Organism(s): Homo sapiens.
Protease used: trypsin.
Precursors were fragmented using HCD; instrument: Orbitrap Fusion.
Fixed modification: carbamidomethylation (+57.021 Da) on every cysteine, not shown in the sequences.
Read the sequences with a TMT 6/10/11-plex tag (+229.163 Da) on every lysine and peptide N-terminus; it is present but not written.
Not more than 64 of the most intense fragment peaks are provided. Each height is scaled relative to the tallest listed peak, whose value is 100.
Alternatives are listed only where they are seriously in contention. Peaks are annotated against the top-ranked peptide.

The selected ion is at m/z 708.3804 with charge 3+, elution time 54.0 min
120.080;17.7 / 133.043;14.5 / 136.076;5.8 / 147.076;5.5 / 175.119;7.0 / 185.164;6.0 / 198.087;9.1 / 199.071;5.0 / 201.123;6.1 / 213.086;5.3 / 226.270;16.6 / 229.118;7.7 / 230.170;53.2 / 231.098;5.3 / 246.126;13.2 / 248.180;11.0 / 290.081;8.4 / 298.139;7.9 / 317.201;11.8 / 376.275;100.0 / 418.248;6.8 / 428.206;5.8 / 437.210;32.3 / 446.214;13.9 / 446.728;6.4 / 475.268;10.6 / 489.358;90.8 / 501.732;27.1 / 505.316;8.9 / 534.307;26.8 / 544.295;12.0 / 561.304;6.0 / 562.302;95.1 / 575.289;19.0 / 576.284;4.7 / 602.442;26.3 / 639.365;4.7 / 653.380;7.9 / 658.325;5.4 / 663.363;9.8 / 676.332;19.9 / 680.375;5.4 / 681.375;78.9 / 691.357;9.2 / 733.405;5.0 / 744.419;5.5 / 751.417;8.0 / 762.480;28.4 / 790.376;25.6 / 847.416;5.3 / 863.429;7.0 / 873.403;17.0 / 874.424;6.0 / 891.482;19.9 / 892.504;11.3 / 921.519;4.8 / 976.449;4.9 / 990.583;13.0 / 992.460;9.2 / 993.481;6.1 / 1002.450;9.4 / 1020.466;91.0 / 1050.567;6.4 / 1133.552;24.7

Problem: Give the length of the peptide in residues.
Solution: 14 amino acid residues.

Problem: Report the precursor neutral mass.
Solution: 2122.119 Da, the result of (m/z minus 1.00728) times 3.

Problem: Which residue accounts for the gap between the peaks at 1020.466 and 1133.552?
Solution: Between the peaks lies a gap of 113.086, matching leucine or isoleucine (L/I), for which the residue mass is 113.084.

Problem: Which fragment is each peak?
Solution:
y(1) +K: 376.275
y(2) +L: 489.358
y(3) +I: 602.442
y(4) +C: 762.480
y(6) +VE: 990.583
b(1) +S: 317.201
b(3) +EE: 575.289
b(4) +T: 676.332
b(5) +N: 790.376
b(7) +TE: 1020.466
b(8) +I: 1133.552
b(4)-H2O: 658.325
b(7)-H2O: 1002.450
a(2): 418.248
VE-CO internal: 201.123
ET-H2O internal: 213.086
VE internal: 229.118
ET internal: 231.098
EC internal: 290.081
immonium C(cam): 133.043
whole tag: 230.170

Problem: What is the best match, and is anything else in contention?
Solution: SEETNTEIVECILK
Estimated confidence: 99%

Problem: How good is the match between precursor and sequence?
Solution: The calculated value is m/z 708.3817, and the resulting error is -1.9 ppm.

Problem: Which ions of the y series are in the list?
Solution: y1, y2, y3, y4 and y6.